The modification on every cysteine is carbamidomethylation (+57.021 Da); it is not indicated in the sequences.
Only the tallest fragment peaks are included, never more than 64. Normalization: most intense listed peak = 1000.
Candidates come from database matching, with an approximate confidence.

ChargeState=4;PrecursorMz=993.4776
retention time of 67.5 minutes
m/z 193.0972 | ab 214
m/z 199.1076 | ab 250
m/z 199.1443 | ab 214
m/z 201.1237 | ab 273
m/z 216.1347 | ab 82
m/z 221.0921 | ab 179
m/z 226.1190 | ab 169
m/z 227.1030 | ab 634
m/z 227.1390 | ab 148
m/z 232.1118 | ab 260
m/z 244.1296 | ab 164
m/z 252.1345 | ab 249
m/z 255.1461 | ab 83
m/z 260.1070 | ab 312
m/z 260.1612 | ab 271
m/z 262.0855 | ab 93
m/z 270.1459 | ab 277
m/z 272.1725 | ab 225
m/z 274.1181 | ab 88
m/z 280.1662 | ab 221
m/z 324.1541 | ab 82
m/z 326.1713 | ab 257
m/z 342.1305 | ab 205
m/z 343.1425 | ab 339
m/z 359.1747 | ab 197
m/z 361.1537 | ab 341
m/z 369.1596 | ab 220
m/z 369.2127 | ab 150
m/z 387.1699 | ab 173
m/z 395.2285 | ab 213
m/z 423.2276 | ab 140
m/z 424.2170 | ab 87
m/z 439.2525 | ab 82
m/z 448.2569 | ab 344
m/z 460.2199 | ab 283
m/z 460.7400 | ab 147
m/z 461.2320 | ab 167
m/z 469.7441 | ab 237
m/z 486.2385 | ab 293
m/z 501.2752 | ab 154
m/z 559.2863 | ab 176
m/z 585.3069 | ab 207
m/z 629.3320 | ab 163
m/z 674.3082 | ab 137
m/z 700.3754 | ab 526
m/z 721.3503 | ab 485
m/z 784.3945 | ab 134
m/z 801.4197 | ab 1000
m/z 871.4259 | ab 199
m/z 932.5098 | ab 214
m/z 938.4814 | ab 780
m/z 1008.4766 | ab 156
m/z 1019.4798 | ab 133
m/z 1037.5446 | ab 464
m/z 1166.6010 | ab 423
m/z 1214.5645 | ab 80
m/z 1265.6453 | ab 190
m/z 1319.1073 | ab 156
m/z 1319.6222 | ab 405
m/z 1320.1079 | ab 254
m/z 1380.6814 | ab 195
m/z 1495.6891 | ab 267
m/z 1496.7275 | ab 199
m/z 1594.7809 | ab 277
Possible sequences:
* [Delta:H(2)C(2)]-VTCVVVDVSEEEPDVQFSWFVNNVEVHTAQTQPR - 0.30
What each peak is: 272.1725 -> y2+; 501.2752 -> y4+; 629.3320 -> y5+; 700.3754 -> y6+; 801.4197 -> y7+; 938.4814 -> y8+; 469.7441 -> y8++; 1037.5446 -> y9+; 1166.6010 -> y10+; 1265.6453 -> y11+; 227.1390 -> b2+; 387.1699 -> b3+; 486.2385 -> b4+; 585.3069 -> b5+; 255.1461 -> y2-NH3+; 784.3945 -> y7-NH3+; 460.7400 -> y8-H2O++; 461.2320 -> y8-NH3++; 369.1596 -> b3-H2O+; 199.1443 -> a2+; 359.1747 -> a3+; 342.1305 -> int EPD; 343.1425 -> int TCV-H2O; 361.1537 -> int TCV; 460.2199 -> int TCVV

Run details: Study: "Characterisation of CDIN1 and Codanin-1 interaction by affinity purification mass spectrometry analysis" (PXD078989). Sample species: Homo sapiens. Peptides were produced with trypsin as the protease. Instrument: Q Exactive (fragmentation by HCD).